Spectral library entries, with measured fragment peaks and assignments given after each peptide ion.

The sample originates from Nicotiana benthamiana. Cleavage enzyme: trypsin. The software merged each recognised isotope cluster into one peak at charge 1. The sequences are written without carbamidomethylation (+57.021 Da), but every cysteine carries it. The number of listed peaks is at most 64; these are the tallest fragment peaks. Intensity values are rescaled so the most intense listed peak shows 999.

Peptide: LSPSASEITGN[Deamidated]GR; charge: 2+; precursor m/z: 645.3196
  102.055=14 = immonium E
  110.071=22
  120.081=17
  129.102=75
  130.086=16
  133.043=14
  136.076=16
  147.113=26
  155.118=15
  157.097=47 = SP-CO internal
  157.134=19
  167.081=15 = SP-H2O internal
  173.128=67 = a_2
  175.119=59 = y_1
  185.092=86 = SP internal
  185.129=35
  186.087=18
  199.180=16
  200.139=16
  201.123=74 = b_2
  215.103=18
  215.139=17 = IT internal
  232.141=106 = y_2
  238.118=68 = PSA-H2O internal
  256.129=50 = PSA internal
  280.166=15 = b_3-H2O
  325.150=25
  329.157=19 = y_3-H2O
  332.192=20
  343.160=40 = SPSA internal
  347.168=16 = y_3
  355.172=14
  404.189=58 = y_4
  444.216=20 = y_9-H2O^2+
  450.740=18
  454.194=19
  456.247=20 = b_5
  472.205=46 = PSASE internal
  505.236=143 = y_5
  585.289=29 = PSASEI internal
  601.318=20
  607.282=18
  618.320=110 = y_6
  636.875=32
  637.368=29
  658.339=54
  747.362=95 = y_7
  778.347=47
  816.383=19 = y_8-H2O
  834.394=210 = y_8
  846.419=25
  858.383=22
  901.456=14
  905.431=168 = y_9
  958.527=29
  964.448=15
  974.446=18 = y_10-H2O
  992.466=187 = y_10
  1064.454=27
  1071.505=94 = y_11-H2O
  1089.517=999 = y_11
  1176.551=53 = y_12
  1224.583=49
  1270.619=106
How sure: confident, 98%

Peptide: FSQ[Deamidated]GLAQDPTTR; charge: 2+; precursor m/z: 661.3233
  101.071=37 = immonium Q
  102.055=66
  120.081=436 = immonium F
  129.102=54
  143.118=24 = GL-CO internal
  162.091=33
  169.061=16
  171.113=22 = GL internal
  175.119=51 = y_1
  185.165=74
  187.071=37 = Q[Deamidated]G internal
  189.087=19 = SQ[Deamidated]-CO internal
  199.071=32 = SQ[Deamidated]-H2O internal
  201.123=17
  207.113=174 = a_2
  213.160=50
  217.082=41 = SQ[Deamidated] internal
  217.097=127 = b_2-H2O
  231.097=29
  235.108=188 = b_2
  242.150=16 = GLA internal
  254.150=16
  256.093=21 = SQ[Deamidated]G-H2O internal
  270.181=28
  274.103=128 = SQ[Deamidated]G internal
  282.145=29
  300.155=29 = Q[Deamidated]GL internal
  341.182=19
  344.181=32
  346.140=98 = b_3-H2O
  353.181=30
  359.193=55
  369.177=45
  387.186=49 = SQ[Deamidated]GL internal
  403.162=31 = b_4-H2O
  421.171=91 = b_4
  425.240=19
  440.214=51
  443.251=50
  474.267=837 = y_4
  488.249=29
  506.260=135 = a_5
  516.244=47 = b_5-H2O
  534.256=28 = b_5
  577.300=24
  589.293=247 = y_5
  699.340=17 = y_6-H2O
  700.324=54 = y_6-NH3
  717.352=458 = y_6
  771.364=28 = y_7-NH3
  788.389=999 = y_7
  901.473=178 = y_8
  951.461=17
  952.466=64
  958.494=623 = y_9
  1069.519=40 = y_10-H2O
  1082.490=22
  1087.539=243 = y_10
  1108.554=94
  1156.556=22 = y_11-H2O
  1173.560=51
  1174.568=143 = y_11
  1209.583=51
  1303.624=41
How sure: confident, 99%

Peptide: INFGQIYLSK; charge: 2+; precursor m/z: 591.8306
  101.071=128 = immonium Q
  102.055=76
  110.071=277
  113.071=96
  120.081=532 = immonium F
  128.107=64
  129.102=312 = y_1-H2O
  130.086=140 = y_1-NH3
  136.076=330 = immonium Y
  141.102=133
  147.113=292 = y_1
  155.118=74
  161.074=61
  169.097=106
  175.119=185
  183.113=318 = LS-H2O internal
  183.149=94
  199.181=235
  200.139=169 = a_2
  201.123=117 = LS internal
  211.108=183 = b_2-NH3
  211.144=65
  215.139=238
  227.175=120
  228.134=647 = b_2
  234.123=135 = NF-CO internal
  234.145=255 = y_2
  243.134=398
  244.166=64
  246.127=70
  262.118=71 = NF internal
  294.182=102
  299.171=64 = GQI internal
  333.155=100 = FGQ internal
  347.228=183 = y_3
  401.737=89
  417.214=81
  510.292=343 = y_4
  543.257=71 = b_5-NH3
  560.281=81 = b_5
  560.810=61
  569.317=71
  574.315=73
  609.305=62
  623.377=243 = y_5
  626.828=66
  637.317=64
  657.325=195
  689.383=65
  743.431=97
  751.434=118 = y_6
  808.456=746 = y_7
  856.518=81
  886.561=146
  955.524=999 = y_8
  965.510=100
  1035.515=118
  1052.542=166 = y_9-NH3
  1069.567=525 = y_9
  1167.698=179
  1323.692=139
  1402.735=62
  1420.741=766
  1533.827=148
How sure: confident, 99%